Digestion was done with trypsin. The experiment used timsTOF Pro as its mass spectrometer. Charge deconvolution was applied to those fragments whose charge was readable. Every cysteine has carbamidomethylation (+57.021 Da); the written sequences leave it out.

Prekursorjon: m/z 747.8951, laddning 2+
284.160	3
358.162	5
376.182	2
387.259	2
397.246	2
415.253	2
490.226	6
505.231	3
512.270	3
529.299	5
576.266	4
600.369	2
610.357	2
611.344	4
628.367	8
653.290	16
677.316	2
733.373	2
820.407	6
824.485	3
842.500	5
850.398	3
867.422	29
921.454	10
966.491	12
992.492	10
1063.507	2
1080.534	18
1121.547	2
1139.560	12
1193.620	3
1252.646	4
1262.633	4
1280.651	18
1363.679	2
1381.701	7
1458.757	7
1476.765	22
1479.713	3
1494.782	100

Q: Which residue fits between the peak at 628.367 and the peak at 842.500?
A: The gap amounts to 214.133; the matching residue is lysine (K) with hydroxyisobutyrylation at residue mass 214.132.

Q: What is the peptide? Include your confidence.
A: LTSLNVK(+86.04)YNNDK
Estimated confidence: 90%
Could also be: none close

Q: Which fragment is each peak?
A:
ion	m/z
b3-H2O	284.160
y3	376.182
a4	387.259
b4-H2O	397.246
b4	415.253
y4	490.226
b5-NH3	512.270
b5	529.299
a6	600.369
b6-H2O	610.357
b6-NH3	611.344
b6	628.367
y5	653.290
b7-H2O	824.485
b7	842.500
y6-NH3	850.398
y6	867.422
y7	966.491
y8-NH3	1063.507
y8	1080.534
y9	1193.620
y10-H2O	1262.633
y10	1280.651
y11-H2O	1363.679
y11	1381.701
prec	1494.782

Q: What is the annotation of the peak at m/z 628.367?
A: m/z 628.367 is identified as b6, representing the first 6 residues (LTSLNV), charge 1+.